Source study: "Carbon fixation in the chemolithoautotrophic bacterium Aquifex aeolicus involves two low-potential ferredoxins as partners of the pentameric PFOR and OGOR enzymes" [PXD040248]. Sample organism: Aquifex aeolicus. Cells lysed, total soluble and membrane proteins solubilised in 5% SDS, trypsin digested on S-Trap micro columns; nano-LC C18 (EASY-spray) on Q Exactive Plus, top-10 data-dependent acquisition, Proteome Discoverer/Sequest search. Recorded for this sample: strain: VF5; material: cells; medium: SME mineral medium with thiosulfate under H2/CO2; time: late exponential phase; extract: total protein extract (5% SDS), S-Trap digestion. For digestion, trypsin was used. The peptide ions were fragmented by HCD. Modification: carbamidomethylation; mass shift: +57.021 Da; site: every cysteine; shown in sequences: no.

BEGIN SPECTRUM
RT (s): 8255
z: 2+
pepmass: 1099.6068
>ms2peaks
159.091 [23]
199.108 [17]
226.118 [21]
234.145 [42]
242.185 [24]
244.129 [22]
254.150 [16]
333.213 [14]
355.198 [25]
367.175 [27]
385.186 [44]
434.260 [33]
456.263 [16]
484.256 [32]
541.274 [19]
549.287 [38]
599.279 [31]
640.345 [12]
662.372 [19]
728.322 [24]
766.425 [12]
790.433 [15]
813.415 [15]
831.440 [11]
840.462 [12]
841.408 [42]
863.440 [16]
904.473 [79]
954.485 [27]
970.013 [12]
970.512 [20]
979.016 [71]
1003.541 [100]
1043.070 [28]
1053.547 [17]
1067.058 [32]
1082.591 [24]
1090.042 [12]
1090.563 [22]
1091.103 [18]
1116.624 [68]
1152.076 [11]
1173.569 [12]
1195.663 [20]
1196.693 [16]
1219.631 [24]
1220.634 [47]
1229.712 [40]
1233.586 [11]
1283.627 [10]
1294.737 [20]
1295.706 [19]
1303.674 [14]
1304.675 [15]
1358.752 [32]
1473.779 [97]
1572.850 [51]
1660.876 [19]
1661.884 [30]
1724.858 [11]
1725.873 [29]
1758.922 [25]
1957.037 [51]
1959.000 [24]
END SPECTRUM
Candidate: IKPTWVDELIVNQIDTVSK, secure, 99%
Mods: none
Theoretical neutral mass: 2197.1994 Da
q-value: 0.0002
From protein: Hydrogenase large subunit (mbhL1, O66895)
Protein's organism: Aquifex aeolicus
Fragment annotation: 234.145 (y2), 333.213 (y3), 434.260 (y4), 549.287 (y5), 662.372 (y6), 790.433 (y7), 904.473 (y8), 1003.541 (y9), 1116.624 (y10), 1229.712 (y11), 1358.752 (y12), 1473.779 (y13), 1572.850 (y14), 1758.922 (y15), 1957.037 (y17), 979.016 (y17²⁺), 1043.070 (y18²⁺), 242.185 (b2), 840.462 (b7), 1082.591 (b9), 1195.663 (b10), 1294.737 (b11), 970.013 (y17-H2O²⁺), 970.512 (y17-NH3²⁺), 1091.103 (precursor-NH3²⁺), 199.108 (int PT), 367.175 (int PTW-H2O), 385.186 (int PTW), 484.256 (int PTWV), 599.279 (int PTWVD), 728.322 (int PTWVDE), 159.091 (imm(W))